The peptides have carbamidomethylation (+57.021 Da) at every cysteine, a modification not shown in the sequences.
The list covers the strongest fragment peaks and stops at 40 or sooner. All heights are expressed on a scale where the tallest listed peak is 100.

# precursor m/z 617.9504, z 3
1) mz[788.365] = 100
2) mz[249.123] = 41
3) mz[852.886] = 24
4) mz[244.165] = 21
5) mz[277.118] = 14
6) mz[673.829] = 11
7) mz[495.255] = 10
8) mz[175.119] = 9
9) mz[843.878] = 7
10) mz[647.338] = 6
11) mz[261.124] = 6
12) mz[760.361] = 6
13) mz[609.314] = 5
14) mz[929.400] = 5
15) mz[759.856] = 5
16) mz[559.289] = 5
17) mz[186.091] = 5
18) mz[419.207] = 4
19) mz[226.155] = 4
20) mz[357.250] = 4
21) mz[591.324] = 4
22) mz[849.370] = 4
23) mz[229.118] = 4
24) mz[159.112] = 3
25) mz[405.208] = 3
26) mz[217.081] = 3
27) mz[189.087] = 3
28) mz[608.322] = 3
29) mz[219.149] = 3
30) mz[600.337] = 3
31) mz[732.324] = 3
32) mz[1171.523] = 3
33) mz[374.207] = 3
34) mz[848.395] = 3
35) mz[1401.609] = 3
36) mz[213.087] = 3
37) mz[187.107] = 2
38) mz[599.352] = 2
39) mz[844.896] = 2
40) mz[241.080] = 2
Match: FEGGDEIDRADLETER
Est. probability: 0.99
Mods: none; Elemental formula: C76H118N22O32; Monoisotopic mass: 1850.8282 Da; Precursor mass error: +0.6 ppm; Intensity explained: 70%; Backbone bonds with an ion: 9 of 15; Protein match: RNA polymerase-binding transcription factor DksA (dksA, O67865); Protein positions: 39-54; Species: Aquifex aeolicus; Precursor neutral mass: 1850.829 Da; Order not shown by the fragments: G4-D5, I7-D8, R9-D11, L12-E13, T14-E15
Peaks accounted for: 175.12 y1, 405.21 y3, 647.34 y5, 495.26 y8++, 609.31 y10++, 673.83 y11++, 759.86 y13++, 788.37 y14++, 852.89 y15++, 277.12 b2, 843.88 y15-H2O++, 249.12 a2, 229.12 int ID, 760.36 y13++ M+1

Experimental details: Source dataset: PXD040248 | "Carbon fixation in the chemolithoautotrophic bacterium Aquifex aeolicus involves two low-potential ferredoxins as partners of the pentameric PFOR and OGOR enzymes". Sampled organism(s): Aquifex aeolicus. Protein digestion was performed with trypsin. Mass spectrometer Q Exactive, fragmentation HCD.